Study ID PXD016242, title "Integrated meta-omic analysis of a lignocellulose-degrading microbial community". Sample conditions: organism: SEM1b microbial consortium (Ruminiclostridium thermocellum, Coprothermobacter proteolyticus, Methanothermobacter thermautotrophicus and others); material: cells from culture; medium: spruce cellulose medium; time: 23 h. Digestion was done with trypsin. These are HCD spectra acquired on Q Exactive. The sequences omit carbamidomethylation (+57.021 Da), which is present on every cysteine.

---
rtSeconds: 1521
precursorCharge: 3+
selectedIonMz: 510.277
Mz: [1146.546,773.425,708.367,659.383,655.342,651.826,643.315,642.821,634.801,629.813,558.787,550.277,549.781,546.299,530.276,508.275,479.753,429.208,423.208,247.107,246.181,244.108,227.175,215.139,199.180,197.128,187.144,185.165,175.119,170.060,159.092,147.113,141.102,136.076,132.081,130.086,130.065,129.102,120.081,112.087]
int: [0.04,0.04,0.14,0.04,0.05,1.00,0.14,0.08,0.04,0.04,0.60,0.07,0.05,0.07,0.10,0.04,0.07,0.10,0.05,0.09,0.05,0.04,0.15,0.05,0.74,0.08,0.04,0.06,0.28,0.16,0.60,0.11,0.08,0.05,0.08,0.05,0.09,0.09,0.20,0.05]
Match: LLWGTTNAFGHRR
Probability: 99%
PTMs: none
Elemental formula: C69H105N23O17
Calculated mass: 1527.8059 Da
Cleavages seen: 6 of 12
Source protein: Xylose isomerase (xylA2, L7VN56)
Residues: 138-150
Measured neutral mass: 1527.809 Da
Order not shown by the fragments: T6-R12
Annotated peaks:
| m/z | ion |
|---|---|
| 112.087 | Imm-R-NH3 |
| 120.081 | Imm-F |
| 159.092 | Imm-W |
| 175.119 | y1 |
| 199.180 | a2 |
| 227.175 | b2 |
| 244.108 | int(WG) |
| 479.753 | y8++ |
| 508.275 | y4-NH3 |
| 530.276 | y9++ |
| 549.781 | y10-H2O++ |
| 550.277 | y10-NH3++ |
| 558.787 | y10++ |
| 642.821 | y11-H2O++ |
| 643.315 | y11-NH3++ |
| 651.826 | y11++ |
| 655.342 | y5-NH3 |
| 708.367 | y12++ |